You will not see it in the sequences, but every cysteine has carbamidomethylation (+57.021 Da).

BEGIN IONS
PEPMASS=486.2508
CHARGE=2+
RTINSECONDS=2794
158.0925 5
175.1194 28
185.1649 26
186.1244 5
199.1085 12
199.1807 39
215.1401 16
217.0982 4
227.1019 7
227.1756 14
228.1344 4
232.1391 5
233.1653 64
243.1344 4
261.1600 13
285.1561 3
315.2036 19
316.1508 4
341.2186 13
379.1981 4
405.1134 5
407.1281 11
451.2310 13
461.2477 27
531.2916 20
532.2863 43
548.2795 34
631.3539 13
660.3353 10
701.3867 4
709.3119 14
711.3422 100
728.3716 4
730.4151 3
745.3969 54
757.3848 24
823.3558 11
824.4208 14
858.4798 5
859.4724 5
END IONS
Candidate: FLYSNATR (99%)
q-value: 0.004
Stretches of unproven order: N5-T7
Ions assigned: y1 175.1194 | y4 461.2477 | y5 548.2795 | y6 711.3422 | y7 824.4208 | b2 261.1600 | y1-NH3 158.0925 | a2 233.1653

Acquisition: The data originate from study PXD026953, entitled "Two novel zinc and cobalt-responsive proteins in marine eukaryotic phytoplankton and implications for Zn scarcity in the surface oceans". The sample: organism: Thalassiosira pseudonana; strain: CCMP1335; material: whole cells; treatment: cobalt added (no zinc); time: log phase; medium: EDTA-buffered trace metal seawater medium. Peptides were produced with trypsin as the protease. Spectra from Q Exactive.